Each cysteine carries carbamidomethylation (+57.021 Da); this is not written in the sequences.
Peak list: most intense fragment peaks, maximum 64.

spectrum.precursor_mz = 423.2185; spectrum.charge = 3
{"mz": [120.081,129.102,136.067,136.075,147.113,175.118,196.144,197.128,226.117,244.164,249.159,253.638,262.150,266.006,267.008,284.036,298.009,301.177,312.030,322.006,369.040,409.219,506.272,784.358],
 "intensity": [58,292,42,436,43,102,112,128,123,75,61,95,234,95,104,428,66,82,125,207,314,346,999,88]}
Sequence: QLNKYDPFSR, 99%
Elemental formula: C57H86N16O17; Theoretical neutral mass: 1266.6357 Da; Error: -1.6 ppm; Share of listed intensity explained: 51%; Bonds covered: 5 of 9; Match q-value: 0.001
Fragment annotation: {"120.08": "immonium F", "136.08": "immonium Y", "175.12": "y(1)", "253.64": "y(4)²⁺", "262.15": "y(2)", "409.22": "y(3)", "506.27": "y(4)", "784.36": "y(6)"}

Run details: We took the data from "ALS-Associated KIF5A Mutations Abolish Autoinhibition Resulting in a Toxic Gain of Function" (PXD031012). The sample analysed here came from Homo sapiens. Recorded for this sample: strain: SK-N-AS; material: cell lysate; treatment: anti-V5 immunoprecipitation; time: 24 h after transfection; extract: V5 immunoprecipitate eluate; method: nanoLC C18, positive mode, DDA, Q Exactive. Protein digestion was performed with trypsin.